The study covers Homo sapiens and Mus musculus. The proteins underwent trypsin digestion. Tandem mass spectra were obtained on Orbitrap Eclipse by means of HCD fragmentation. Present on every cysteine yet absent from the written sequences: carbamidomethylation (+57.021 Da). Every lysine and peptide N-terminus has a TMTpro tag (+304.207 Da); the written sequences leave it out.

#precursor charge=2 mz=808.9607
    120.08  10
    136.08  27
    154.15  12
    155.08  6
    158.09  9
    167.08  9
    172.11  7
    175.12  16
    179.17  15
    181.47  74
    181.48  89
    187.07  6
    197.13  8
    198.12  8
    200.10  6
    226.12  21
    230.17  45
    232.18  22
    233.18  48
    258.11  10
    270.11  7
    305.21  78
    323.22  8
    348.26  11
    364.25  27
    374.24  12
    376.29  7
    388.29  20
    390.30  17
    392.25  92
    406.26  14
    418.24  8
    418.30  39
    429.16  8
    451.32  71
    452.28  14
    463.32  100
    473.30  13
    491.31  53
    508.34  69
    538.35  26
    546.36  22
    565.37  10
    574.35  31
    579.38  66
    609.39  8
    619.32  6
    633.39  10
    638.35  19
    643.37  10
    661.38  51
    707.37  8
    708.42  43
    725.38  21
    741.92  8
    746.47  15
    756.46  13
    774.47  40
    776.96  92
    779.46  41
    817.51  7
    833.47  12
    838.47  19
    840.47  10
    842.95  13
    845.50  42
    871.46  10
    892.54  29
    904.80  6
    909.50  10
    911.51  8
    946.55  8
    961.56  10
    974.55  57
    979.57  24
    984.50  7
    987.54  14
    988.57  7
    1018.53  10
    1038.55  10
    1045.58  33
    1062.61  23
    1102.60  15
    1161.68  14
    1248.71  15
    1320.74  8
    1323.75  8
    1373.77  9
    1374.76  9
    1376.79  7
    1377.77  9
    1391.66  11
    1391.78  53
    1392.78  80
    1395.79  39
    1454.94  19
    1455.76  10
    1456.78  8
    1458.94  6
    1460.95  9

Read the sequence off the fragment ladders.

The precursor's neutral mass is 1615.907 Da, given m/z 808.9607 and charge 2+.

For the y series, read from the C-terminus and start from water plus a proton (19.018):
y1 451.32: +432.30 = K(+304.21)
y2 508.34: +57.02 = G
y3 579.38: +71.04 = A
y4 708.42: +129.04 = E
y5 779.46: +71.04 = A
y6 892.54: +113.08 = L/I
y7 979.57: +87.03 = S
Last y ion to whole peptide (MH+): 637.34 = possibly F + W, after taking off the terminal +304.21

Beginning at a proton (1.007), read the b ions from the N-terminus:
b1 392.25: +391.24 = S with the terminal +304.21
b2 491.31: +99.06 = V
b3 638.35: +147.04 = M(+15.99)
b4 725.38: +87.03 = S
b5 838.47: +113.09 = L/I
b6 909.50: +71.03 = A
b7 1038.55: +129.05 = E
Mass difference, last b ion to MH+ minus H2O: 560.35 = possibly K(+304.21) + Q

Assigned peptide SVM[Oxidation]SLAEAGK, theoretical mass 1615.910 Da. These steps cannot tell L from I.

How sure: 0.99
Annotation:
- 258.11: int EAG
- 305.21: cleaved tag
- 364.25: a1
- 392.25: b1
- 451.32: y1
- 463.32: a2
- 473.30: b2-H2O
- 491.31: b2
- 508.34: y2
- 574.35: b3-CH4SO
- 579.38: y3
- 638.35: b3
- 661.38: b4-CH4SO
- 707.37: b4-H2O
- 708.42: y4
- 725.38: b4
- 774.47: b5-CH4SO
- 776.96: parent-CH4SO^2+
- 779.46: y5
- 838.47: b5
- 845.50: b6-CH4SO
- 892.54: y6
- 909.50: b6
- 961.56: y7-H2O
- 974.55: b7-CH4SO
- 979.57: y7
- 1038.55: b7
- 1045.58: b8-CH4SO
- 1062.61: y8-CH4SO
- 1102.60: b9-CH4SO
- 1161.68: y9-CH4SO